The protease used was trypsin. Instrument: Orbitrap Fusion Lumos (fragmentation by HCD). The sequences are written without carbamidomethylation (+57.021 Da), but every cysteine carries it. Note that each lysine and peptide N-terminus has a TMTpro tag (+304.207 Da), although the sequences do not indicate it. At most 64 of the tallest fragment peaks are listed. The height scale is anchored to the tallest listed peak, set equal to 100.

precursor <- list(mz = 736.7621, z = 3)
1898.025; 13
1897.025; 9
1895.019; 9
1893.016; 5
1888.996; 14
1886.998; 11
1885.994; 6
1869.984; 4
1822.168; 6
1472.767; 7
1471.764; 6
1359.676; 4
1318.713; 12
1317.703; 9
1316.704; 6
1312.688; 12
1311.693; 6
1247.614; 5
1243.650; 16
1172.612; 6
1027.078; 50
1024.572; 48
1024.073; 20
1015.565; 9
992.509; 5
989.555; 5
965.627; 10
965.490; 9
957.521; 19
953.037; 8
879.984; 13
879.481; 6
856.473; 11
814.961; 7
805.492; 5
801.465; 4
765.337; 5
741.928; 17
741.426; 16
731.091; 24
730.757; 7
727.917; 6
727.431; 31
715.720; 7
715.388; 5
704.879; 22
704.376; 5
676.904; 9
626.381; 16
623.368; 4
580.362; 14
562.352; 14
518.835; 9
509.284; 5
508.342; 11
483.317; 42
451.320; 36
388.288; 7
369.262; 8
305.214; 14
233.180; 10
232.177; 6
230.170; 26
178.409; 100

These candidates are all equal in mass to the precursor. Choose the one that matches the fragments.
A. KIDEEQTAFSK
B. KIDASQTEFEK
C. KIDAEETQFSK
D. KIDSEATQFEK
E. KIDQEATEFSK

KIDASQTEFEK, candidate B.

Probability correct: 99%
Assignments: y1 (451.32), y2 (580.36), y3 (727.43), y4 (856.47), y5 (957.52), y7 (1172.61), y8 (1243.65), y10 (1471.76), b1²⁺ (369.26), b3 (965.63), b3²⁺ (483.32), b4²⁺ (518.84), b5²⁺ (562.35), b6²⁺ (626.38), b7²⁺ (676.90), b8²⁺ (741.43), b9²⁺ (814.96), b10²⁺ (879.48), parent-H2O³⁺ (730.76), parent-NH3³⁺ (731.09), tag ion (305.21), b8²⁺+i (741.93), y10+i (1472.77)